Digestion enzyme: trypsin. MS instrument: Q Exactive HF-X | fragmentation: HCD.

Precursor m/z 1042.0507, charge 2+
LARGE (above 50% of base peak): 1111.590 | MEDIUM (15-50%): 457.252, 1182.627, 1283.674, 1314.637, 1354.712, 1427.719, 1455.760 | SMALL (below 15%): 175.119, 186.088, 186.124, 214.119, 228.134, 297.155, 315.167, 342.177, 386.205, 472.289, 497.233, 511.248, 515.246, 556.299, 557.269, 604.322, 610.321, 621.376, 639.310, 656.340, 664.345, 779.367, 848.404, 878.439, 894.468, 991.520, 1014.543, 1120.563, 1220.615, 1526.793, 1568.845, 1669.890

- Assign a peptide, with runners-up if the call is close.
  AEGGVTITATAPPELAFPAGGR
ID confidence: fairly high, 90%

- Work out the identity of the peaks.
  175.119 (y1) | 186.088 (internal AGG) | 214.119 (internal GGV) | 315.167 (internal GGVT) | 457.252 (y5) | 497.233 (b6-H2O) | 515.246 (b6) | 556.299 (y11++) | 604.322 (y6) | 610.321 (b7-H2O) | 1014.543 (y10) | 1111.590 (y11) | 1182.627 (y12) | 1283.674 (y13) | 1354.712 (y14) | 1455.760 (y15) | 1568.845 (y16) | 1669.890 (y17)

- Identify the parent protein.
  Uncharacterized protein (Esi_0097_0002, D7G995), residues 287 to 308.